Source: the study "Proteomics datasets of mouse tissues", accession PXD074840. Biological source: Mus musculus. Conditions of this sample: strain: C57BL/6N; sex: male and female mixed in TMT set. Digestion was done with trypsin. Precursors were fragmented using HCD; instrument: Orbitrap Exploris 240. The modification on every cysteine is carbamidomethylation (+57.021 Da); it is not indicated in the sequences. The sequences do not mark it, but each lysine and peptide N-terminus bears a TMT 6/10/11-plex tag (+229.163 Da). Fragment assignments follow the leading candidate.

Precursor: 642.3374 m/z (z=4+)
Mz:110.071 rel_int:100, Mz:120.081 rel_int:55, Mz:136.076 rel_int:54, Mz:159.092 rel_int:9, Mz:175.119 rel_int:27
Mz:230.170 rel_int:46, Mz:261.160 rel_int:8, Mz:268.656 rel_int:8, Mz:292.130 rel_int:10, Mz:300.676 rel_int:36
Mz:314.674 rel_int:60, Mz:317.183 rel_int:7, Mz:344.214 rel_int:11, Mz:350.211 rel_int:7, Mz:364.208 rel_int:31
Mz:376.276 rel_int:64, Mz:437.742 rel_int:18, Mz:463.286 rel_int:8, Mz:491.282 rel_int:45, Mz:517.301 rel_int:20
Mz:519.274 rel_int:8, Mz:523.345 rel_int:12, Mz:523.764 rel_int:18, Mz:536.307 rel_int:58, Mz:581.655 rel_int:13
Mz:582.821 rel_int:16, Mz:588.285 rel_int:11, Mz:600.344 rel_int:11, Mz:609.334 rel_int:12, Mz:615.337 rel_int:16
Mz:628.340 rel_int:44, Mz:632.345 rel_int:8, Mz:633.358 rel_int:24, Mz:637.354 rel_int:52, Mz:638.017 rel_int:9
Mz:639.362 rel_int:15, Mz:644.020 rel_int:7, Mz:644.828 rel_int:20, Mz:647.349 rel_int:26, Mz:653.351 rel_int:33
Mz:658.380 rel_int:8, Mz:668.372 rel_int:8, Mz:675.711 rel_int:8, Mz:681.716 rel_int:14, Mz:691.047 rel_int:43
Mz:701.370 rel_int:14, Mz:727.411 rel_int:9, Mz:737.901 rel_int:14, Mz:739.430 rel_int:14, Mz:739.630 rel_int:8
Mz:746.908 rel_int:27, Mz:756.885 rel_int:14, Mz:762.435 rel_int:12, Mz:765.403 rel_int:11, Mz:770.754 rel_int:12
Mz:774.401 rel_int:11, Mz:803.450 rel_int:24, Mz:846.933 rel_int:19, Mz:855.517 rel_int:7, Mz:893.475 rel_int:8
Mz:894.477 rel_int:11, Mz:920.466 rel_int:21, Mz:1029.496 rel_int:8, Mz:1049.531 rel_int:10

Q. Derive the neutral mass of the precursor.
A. Subtract 1.00728 from the m/z and multiply the result by 4: 2565.320 Da.

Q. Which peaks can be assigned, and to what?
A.
175.119 y1 +R
523.764 y9++
588.285 y10++ +E
644.828 y11++ +L
701.370 y12++ +L
765.403 y13++ +Q
846.933 y14++ +Y
920.466 y15++ +F
344.214 b1 +N
491.282 b2 +F
628.340 b3 +H
314.674 b3++
727.411 b4 +V
364.208 b4++
437.742 b5++ +F
519.274 b6++ +Y
1029.496 y9-NH3
756.885 y13-NH3++
463.286 a2
600.344 a3
292.130 int(YQ)
110.071 imm. H
120.081 imm. F
136.076 imm. Y
230.170 cleaved tag

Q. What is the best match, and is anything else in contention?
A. NFHVFYQLLEGGEEETLRR [firm, 99%]